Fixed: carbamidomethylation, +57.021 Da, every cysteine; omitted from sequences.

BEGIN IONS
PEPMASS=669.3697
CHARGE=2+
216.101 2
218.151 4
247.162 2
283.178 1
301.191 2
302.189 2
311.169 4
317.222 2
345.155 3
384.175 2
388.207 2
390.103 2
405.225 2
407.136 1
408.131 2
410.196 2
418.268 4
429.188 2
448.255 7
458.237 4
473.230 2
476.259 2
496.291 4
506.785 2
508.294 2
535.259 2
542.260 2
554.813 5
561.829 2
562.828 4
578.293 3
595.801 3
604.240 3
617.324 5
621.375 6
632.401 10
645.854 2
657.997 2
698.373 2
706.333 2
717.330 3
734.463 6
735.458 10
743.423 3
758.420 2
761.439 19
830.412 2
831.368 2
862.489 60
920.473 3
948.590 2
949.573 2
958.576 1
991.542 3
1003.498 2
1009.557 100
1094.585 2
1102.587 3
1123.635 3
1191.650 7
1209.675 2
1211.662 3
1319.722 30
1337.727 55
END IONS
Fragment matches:
218.15  y2
317.22  y3
418.27  y4
632.40  y5
761.44  y6
862.49  y7
1009.56  y8
561.83  y9^2
1209.68  y10
216.10  b3
476.26  b5
706.33  b7
920.47  b8
743.42  y6-18
991.54  y8-18
1191.65  y10-18
311.17  b4-18
458.24  b5-18
1003.50  b9-18
1102.59  b10-18
448.26  a5
Best candidate: GASIFTEK[hydroxyisobutyryl]TVAK - highly likely, 90%
Modified residues: hydroxyisobutyrylation on K8 | Formula: C60H100N14O20 | Mass error: +0.8 ppm | Share of listed intensity explained: 56% | Bond coverage: 9 of 11 | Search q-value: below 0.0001 | From protein: Pyridine nucleotide-disulfide oxidoreductase domain-containing protein 2 (Pyroxd2, Q3U4I7) | Residues: 302-313 | Organism: Mus musculus | Residues the ladder does not order: G1-A2, A11-K12

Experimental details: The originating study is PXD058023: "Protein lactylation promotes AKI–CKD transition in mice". Source species: Mus musculus. Sample conditions: material: kidney. The proteins underwent trypsin digestion. Instrument for these spectra: timsTOF Pro. Fragment m/z values are singly charged equivalents where a charge could be assigned, and as recorded otherwise.